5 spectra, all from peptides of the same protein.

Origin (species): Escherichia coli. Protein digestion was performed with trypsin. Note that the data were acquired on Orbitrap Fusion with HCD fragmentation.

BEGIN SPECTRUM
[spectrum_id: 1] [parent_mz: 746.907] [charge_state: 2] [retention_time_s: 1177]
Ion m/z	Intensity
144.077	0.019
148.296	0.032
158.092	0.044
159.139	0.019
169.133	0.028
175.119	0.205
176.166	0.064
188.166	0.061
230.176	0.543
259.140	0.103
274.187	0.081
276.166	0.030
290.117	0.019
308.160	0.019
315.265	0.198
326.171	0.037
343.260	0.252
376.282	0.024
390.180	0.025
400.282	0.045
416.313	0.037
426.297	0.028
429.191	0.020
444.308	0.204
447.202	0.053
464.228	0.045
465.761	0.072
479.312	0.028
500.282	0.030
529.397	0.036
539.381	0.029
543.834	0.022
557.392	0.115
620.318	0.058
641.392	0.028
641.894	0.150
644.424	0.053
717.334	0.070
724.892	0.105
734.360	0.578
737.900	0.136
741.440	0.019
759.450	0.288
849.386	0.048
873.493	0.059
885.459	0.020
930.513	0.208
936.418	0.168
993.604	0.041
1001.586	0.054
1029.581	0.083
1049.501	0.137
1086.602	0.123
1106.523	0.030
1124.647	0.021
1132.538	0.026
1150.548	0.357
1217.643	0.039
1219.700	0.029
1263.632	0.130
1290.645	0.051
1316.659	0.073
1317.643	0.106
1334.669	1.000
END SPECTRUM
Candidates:
  [TMT6plex]-LTISDNGVGMTR	firm
Peak annotations: y1-NH3 158.092 | y1 175.119 | y2-NH3 259.140 | y2 276.166 | int. GMT 290.117 | a1 315.265 | b1 343.260 | y3-NH3 390.180 | a2 416.313 | b2-H2O 426.297 | b2 444.308 | y4-NH3 447.202 | y4 464.228 | a3 529.397 | b3-H2O 539.381 | b3 557.392 | y6 620.318 | b4 644.424 | y7-NH3 717.334 | y7 734.360 | precursor-H2O^2 737.900 | b5-H2O 741.440 | b5 759.450 | y8 849.386 | b6 873.493 | b7 930.513 | y9 936.418 | a8 1001.586 | b8 1029.581 | y10 1049.501 | b9 1086.602 | y11-H2O 1132.538 | y11 1150.548 | b10 1217.643

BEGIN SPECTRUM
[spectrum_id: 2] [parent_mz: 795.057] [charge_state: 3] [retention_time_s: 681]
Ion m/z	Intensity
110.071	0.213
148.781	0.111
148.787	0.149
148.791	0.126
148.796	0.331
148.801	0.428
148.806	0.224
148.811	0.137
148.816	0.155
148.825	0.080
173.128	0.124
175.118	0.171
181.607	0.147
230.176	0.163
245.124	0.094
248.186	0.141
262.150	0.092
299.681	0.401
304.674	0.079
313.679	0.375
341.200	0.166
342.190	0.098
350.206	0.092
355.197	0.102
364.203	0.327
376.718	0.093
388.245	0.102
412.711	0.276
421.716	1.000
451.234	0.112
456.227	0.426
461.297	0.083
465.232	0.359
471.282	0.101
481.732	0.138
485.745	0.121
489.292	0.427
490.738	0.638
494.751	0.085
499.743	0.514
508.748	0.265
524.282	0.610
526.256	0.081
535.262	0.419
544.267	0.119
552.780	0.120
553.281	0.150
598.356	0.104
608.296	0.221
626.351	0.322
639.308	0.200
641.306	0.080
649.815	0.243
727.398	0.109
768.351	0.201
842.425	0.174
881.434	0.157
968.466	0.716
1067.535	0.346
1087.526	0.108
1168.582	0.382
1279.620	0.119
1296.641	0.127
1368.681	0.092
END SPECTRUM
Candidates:
  [TMT6plex]-ASTHTDSSAQTVSLEDYVSR	firm
Peak annotations: imm. H 110.071 | y1 175.118 | y2-NH3 245.124 | y2 262.150 | b4-H2O^2 304.674 | b4^2 313.679 | b5-H2O^2 355.197 | b5^2 364.203 | b2 388.245 | b6-H2O^2 412.711 | b6^2 421.716 | b7-H2O^2 456.227 | a3 461.297 | b7^2 465.232 | b3-H2O 471.282 | b3 489.292 | b8-H2O^2 499.743 | b8^2 508.748 | y4 524.282 | b9-H2O^2 535.262 | b9^2 544.267 | a4 598.356 | b10^2 608.296 | b4 626.351 | y5 639.308 | b11-H2O^2 649.815 | b5 727.398 | y6 768.351 | b6 842.425 | y7 881.434 | y8 968.466 | y9 1067.535 | b9 1087.526 | y10 1168.582 | y11-NH3 1279.620 | y11 1296.641

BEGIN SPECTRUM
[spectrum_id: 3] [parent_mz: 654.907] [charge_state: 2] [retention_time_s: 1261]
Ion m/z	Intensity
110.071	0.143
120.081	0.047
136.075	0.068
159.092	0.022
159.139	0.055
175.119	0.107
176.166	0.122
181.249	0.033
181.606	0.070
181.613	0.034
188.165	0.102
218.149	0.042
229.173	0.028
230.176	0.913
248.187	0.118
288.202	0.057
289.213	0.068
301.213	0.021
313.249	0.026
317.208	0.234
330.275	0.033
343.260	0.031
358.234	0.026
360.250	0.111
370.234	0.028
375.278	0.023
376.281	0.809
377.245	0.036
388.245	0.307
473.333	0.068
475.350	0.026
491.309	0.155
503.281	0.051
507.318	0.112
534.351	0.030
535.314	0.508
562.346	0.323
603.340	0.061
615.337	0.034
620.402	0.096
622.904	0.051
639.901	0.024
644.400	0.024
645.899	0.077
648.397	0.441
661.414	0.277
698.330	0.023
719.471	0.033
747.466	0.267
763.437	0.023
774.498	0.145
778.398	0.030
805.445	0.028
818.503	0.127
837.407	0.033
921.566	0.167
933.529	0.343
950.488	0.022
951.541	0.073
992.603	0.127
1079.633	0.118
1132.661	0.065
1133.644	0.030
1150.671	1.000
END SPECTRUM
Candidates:
  [TMT6plex]-SAFIVADK[TMT6plex]	firm
Peak annotations: imm. F 120.081 | a1 289.213 | b1 317.208 | a2 360.250 | b2-H2O 370.234 | y1 376.281 | b2 388.245 | y2 491.309 | a3 507.318 | b3 535.314 | y3 562.346 | a4 620.402 | precursor-H2O^2 645.899 | b4 648.397 | y4 661.414 | a5 719.471 | b5 747.466 | y5 774.498 | b6 818.503 | y6 921.566 | b7 933.529 | y7 992.603

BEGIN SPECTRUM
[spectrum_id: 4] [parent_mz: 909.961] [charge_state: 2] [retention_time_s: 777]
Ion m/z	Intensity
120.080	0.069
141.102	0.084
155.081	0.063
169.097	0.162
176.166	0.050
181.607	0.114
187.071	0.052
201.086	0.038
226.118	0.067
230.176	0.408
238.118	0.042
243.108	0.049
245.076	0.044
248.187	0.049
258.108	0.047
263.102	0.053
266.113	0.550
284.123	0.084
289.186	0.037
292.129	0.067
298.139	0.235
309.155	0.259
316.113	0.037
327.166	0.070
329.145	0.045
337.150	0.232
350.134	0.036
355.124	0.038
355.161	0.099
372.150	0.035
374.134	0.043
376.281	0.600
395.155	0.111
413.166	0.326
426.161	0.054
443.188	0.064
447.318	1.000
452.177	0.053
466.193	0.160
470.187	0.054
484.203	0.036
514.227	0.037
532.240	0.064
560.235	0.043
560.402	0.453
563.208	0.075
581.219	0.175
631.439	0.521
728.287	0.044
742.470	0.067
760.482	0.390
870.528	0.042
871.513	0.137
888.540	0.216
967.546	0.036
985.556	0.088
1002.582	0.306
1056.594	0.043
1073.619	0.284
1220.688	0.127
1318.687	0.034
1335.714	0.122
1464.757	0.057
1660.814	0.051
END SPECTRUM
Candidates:
  EGPAEDFANQEAIAK[TMT6plex]	firm
Peak annotations: imm. F 120.080 | int. PA-CO 141.102 | int. GP 155.081 | int. PA 169.097 | b2 187.071 | int. AE 201.086 | int. GPA 226.118 | int. NQ 243.108 | int. ED 245.076 | int. QE 258.108 | int. DF 263.102 | b3-H2O 266.113 | b3 284.123 | int. PAE 298.139 | int. AED 316.113 | a4 327.166 | int. QEA 329.145 | b4-H2O 337.150 | b4 355.161 | int. NQE 372.150 | y1 376.281 | int. PAED 413.166 | int. ANQE 443.188 | y2 447.318 | b5-H2O 466.193 | b5 484.203 | int. PAEDF 560.235 | y3 560.402 | b6-H2O 581.219 | y4 631.439 | b7-H2O 728.287 | y5-H2O 742.470 | y5 760.482 | y6-H2O 870.528 | y6-NH3 871.513 | y6 888.540 | y7-NH3 985.556 | y7 1002.582 | y8-NH3 1056.594 | y8 1073.619 | y9 1220.688 | y10-NH3 1318.687 | y10 1335.714 | y11 1464.757

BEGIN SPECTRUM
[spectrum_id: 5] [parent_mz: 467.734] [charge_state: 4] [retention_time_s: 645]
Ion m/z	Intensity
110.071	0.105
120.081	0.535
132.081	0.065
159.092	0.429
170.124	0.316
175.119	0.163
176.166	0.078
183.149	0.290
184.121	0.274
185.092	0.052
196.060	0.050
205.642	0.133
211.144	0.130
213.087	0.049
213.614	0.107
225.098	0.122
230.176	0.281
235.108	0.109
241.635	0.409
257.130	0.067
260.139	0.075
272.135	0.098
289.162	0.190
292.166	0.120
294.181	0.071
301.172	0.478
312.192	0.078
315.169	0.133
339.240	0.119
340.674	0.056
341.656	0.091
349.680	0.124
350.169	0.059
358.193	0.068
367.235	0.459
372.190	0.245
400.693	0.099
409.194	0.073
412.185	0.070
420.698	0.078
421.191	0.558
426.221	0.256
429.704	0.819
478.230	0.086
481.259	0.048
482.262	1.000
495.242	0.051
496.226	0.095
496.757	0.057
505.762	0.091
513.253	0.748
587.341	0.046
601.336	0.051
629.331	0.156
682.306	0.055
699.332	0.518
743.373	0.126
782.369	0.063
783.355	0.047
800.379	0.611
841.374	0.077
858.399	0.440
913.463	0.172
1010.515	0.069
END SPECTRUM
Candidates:
  [TMT6plex]-HDFNDPLTWSHNR	firm
Peak annotations: imm. H 110.071 | imm. F 120.081 | imm. W 159.092 | y1 175.119 | int. PL-CO 183.149 | b1^2 184.121 | int. DP-CO 185.092 | int. PL 211.144 | int. DP 213.087 | y3^2 213.614 | int. SH 225.098 | b2^2 241.635 | y4^2 257.130 | y2-NH3 272.135 | y2 289.162 | int. PLT-H2O 294.181 | int. PLT 312.192 | b3^2 315.169 | y5-NH3^2 341.656 | y5^2 350.169 | b4^2 372.190 | y6^2 400.693 | y3-NH3 409.194 | b5-H2O^2 420.698 | b5-NH3^2 421.191 | y3 426.221 | b5^2 429.704 | b6^2 478.230 | y4-H2O 495.242 | y4-NH3 496.226 | y8-H2O^2 496.757 | y8^2 505.762 | y4 513.253 | a3 601.336 | b3 629.331 | y5-NH3 682.306 | y5 699.332 | b4 743.373 | y6-H2O 782.369 | y6-NH3 783.355 | y6 800.379 | b5-NH3 841.374 | b5 858.399 | y7 913.463 | y8 1010.515

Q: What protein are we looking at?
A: Chaperone protein HtpG (htpG, P0A6Z5).

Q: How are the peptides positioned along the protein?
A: LTISDNGVGMTR (76-87), SAFIVADK (129-136), HDFNDPLTWSHNR (255-267), EGPAEDFANQEAIAK (384-398), ASTHTDSSAQTVSLEDYVSR (403-422).

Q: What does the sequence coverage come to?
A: Out of 624 residues, 68; that is 11%.